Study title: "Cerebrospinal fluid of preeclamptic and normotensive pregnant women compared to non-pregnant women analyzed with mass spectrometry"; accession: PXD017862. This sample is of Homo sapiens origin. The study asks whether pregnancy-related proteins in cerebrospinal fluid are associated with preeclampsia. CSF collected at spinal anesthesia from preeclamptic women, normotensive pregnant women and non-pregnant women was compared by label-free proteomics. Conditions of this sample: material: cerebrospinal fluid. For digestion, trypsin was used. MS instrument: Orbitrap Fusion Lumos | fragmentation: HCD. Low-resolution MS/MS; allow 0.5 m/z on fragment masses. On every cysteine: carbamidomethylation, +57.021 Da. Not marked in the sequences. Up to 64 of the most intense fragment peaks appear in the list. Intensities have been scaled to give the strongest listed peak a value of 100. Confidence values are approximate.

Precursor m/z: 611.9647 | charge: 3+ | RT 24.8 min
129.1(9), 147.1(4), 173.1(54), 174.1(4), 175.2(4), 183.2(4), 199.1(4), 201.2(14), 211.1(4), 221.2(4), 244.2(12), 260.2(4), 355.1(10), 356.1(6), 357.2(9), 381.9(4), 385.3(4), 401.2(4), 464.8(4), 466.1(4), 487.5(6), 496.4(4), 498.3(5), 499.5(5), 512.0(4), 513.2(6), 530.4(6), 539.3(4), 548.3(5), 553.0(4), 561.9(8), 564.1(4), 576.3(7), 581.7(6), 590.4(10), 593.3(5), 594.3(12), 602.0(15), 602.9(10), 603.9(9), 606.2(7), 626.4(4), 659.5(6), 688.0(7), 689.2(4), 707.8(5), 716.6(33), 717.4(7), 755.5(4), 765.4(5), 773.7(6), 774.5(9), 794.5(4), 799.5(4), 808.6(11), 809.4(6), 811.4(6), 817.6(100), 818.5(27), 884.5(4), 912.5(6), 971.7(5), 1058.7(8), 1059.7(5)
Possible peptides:
* TVSDGGDGSSSEEIRIPK (99%)
Modified residues: none | Theoretical neutral mass: 1832.8752 Da | Explained intensity: 55% | Cleavages seen: 14 of 17 | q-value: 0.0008 | Organism: Homo sapiens | Measured neutral mass: 1832.872 Da
Fragment matches:
  147.1 y1
  244.2 y2
  357.2 y3
  513.2 y4
  626.4 y5
  755.5 y6
  884.5 y7
  971.7 y8
  1058.7 y9
  602.0 y11++
  659.5 y12++
  688.0 y13++
  716.6 y14++
  817.6 y16++
  201.2 b2
  129.1 y1-H2O
  808.6 y16-H2O++
  183.2 b2-H2O
  173.1 a2
  260.2 a3
  1059.7 y9 isotope